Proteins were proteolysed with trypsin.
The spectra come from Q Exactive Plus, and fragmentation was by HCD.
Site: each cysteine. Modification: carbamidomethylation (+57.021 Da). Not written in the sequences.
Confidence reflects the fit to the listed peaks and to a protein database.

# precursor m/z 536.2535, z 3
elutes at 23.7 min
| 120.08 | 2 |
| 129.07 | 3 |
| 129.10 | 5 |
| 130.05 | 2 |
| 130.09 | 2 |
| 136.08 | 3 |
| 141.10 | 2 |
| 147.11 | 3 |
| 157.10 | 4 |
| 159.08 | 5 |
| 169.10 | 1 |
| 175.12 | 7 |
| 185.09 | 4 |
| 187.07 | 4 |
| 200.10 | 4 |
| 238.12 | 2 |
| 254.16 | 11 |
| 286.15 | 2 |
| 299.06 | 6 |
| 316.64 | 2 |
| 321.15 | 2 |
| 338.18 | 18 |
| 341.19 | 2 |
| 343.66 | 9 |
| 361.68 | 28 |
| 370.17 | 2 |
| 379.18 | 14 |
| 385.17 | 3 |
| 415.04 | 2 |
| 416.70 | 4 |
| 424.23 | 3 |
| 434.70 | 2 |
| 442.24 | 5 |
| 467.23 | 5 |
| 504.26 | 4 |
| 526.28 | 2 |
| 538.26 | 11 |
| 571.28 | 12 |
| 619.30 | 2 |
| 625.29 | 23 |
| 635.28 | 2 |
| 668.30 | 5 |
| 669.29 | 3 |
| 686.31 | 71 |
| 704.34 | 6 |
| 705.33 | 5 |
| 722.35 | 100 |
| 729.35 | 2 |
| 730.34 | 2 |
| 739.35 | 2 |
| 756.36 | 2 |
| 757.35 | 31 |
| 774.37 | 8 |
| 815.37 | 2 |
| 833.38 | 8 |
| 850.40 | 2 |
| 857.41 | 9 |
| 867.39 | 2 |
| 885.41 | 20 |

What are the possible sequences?
RPSTEDAQPSAEYR (0.99)

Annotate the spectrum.
- imm. Y, 136.08
- internal PS-CO, 157.10
- internal SA, 159.08
- y(1), 175.12
- internal PS, 185.09
- internal DA, 187.07
- internal AQ, 200.10
- b(2), 254.16
- b(5) 2+, 286.15
- y(2)-NH3, 321.15
- y(2), 338.18
- b(3), 341.19
- b(6) 2+, 343.66
- y(6) 2+, 361.68
- b(7)-H2O 2+, 370.17
- b(7) 2+, 379.18
- internal PSAE, 385.17
- y(7)-H2O 2+, 416.70
- b(4)-H2O, 424.23
- b(4), 442.24
- y(3), 467.23
- y(4), 538.26
- b(5), 571.28
- y(5), 625.29
- b(6)-H2O, 668.30
- b(6)-NH3, 669.29
- b(6), 686.31
- y(6)-H2O, 704.34
- y(6), 722.35
- a(7), 729.35
- b(7), 757.35
- y(7)-NH3, 833.38
- y(7), 850.40
- a(8), 857.41
- b(8)-H2O, 867.39
- b(8), 885.41

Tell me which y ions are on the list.
y1, y2, y3, y4, y5, y6 and y7.